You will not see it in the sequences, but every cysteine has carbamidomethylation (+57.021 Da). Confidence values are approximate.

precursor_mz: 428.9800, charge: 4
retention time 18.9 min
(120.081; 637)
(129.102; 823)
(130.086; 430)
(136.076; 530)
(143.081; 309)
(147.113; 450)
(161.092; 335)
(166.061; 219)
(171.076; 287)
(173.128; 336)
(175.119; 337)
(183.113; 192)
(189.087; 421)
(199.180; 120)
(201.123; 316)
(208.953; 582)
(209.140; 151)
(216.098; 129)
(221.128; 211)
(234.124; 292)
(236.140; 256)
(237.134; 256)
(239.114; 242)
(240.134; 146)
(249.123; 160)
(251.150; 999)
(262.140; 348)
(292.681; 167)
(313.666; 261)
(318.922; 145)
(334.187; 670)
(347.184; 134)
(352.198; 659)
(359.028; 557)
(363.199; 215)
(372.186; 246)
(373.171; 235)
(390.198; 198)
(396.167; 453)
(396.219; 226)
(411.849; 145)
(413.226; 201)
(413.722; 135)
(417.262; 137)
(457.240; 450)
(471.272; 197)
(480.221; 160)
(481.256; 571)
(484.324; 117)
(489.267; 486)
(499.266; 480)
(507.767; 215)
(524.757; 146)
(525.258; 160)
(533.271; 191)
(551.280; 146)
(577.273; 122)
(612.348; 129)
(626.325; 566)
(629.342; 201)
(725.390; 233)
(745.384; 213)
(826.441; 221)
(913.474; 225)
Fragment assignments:
mz,ion
120.081,imm. F
129.102,y1-H2O+
130.086,y1-NH3+
147.113,y1+
161.092,internal-ST-CO
171.076,internal-ST-H2O
173.128,internal-IS-CO
183.113,internal-IS-H2O
189.087,internal-ST
201.123,internal-IS
209.140,internal-VH-CO
221.128,internal-TF-CO
237.134,internal-VH
239.114,internal-HT
249.123,internal-TF
251.150,b2+
262.140,y2+
313.666,y5++
334.187,b3-H2O+
352.198,b3+
363.199,y6++
372.186,y3-H2O+
373.171,y3-NH3+
390.198,y3+
413.722,y7++
457.240,y8++
471.272,a4+
480.221,internal-HVQD
481.256,b4-H2O+
489.267,y4+
499.266,b4+
507.767,y9++
551.280,y10++
612.348,b5+
626.325,y5+
725.390,y6+
826.441,y7+
913.474,y8+
Best hit: IHTFISTSTVHVQDK [99%]
Monoisotopic mass: 1711.8893 Da
Mass error: +0.9 ppm
Matched intensity: 68%
Bonds covered: 13 of 14
Source protein: 2-isopropylmalate synthase (leuA, B6ELK0)
Organism: Aliivibrio salmonicida
Neutral mass: 1711.891 Da
Order not shown by the fragments: I1-H2

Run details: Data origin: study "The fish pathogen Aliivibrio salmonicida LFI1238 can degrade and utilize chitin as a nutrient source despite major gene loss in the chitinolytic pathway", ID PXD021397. The sample under study is from Aliivibrio salmonicida LFI1238. Sample conditions: strain: LFI1238; medium: minimal medium with 1% beta-chitin as sole carbon source; time: mid-exponential phase. Proteolysis: trypsin. Recorded with HCD fragmentation (instrument: Q Exactive).